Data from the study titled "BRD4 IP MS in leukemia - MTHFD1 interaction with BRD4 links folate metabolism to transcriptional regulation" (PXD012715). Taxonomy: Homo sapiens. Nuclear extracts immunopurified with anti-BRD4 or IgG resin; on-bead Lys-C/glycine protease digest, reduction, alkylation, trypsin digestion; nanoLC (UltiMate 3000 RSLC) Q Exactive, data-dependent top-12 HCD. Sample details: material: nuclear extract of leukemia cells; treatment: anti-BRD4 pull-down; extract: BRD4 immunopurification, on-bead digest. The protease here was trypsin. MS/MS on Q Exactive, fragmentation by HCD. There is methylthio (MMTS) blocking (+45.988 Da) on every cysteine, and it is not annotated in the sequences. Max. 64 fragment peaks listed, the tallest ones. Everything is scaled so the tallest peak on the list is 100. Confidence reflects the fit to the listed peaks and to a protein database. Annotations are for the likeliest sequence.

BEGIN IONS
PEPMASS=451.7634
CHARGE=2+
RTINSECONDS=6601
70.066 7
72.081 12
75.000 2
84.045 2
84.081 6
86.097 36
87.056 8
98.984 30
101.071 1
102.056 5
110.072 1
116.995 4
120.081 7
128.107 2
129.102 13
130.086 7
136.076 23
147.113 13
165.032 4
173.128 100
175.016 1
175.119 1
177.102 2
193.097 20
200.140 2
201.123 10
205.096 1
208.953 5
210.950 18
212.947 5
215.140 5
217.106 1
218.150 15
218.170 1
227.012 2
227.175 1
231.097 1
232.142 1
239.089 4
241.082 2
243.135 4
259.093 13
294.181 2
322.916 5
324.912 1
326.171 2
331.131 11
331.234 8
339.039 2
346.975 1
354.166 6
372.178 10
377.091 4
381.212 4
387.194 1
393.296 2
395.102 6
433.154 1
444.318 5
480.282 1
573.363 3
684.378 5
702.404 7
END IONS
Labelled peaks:
- E-H2O immonium, 84.05
- K-NH3 immonium, 84.08
- L/I immonium, 86.10
- E immonium, 102.06
- y1-H2O, 129.10
- y1-NH3, 130.09
- y1, 147.11
- a2, 173.13
- y2-H2O, 200.14
- b2, 201.12
- int(LE-CO), 215.14
- y2, 218.15
- int(LL), 227.18
- int(EE-CO), 231.10
- int(EE-H2O), 241.08
- int(LE), 243.14
- int(EE), 259.09
- y3, 331.23
- int(LEE-H2O), 354.17
- int(LEE), 372.18
- y4, 444.32
- y5, 573.36
- y6, 702.40
Possible identities:
1. SLEELLAK (0.99)
Modified residues: none
Chemical formula: C40H71N9O14
Theoretical neutral mass: 901.5120 Da
Matched intensity: 56%
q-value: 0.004